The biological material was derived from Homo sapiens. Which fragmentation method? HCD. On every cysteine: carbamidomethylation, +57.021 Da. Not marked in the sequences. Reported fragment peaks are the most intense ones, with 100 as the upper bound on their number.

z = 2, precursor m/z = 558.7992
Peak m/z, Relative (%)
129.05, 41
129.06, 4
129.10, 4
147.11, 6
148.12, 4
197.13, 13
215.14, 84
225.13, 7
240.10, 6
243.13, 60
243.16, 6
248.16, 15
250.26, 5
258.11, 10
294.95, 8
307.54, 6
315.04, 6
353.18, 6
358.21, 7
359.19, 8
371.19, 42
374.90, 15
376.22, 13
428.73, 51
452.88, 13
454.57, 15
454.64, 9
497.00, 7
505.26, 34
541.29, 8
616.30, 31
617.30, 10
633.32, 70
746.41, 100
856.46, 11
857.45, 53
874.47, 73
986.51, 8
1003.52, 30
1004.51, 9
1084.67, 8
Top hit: LEQLQEQTK (confident)
Calculated mass: 1115.5823 Da | Matched intensity: 75% | From protein: A-type potassium channel modulatory protein KCNIP2 (KCNIP2, Q9NS61) | Location: 93-101 | Order not shown by the fragments: none
Fragment matches: 147.11 y1 | 248.16 y2 | 376.22 y3 | 505.26 y4 | 633.32 y5 | 746.41 y6 | 874.47 y7 | 1003.52 y8 | 243.13 b2 | 371.19 b3 | 129.10 y1-H2O | 358.21 y3-H2O | 359.19 y3-NH3 | 856.46 y7-H2O | 857.45 y7-NH3 | 428.73 y7-H2O^2+ | 225.13 b2-H2O | 353.18 b3-H2O | 215.14 a2 | 240.10 internal-EQ-H2O | 258.11 internal-EQ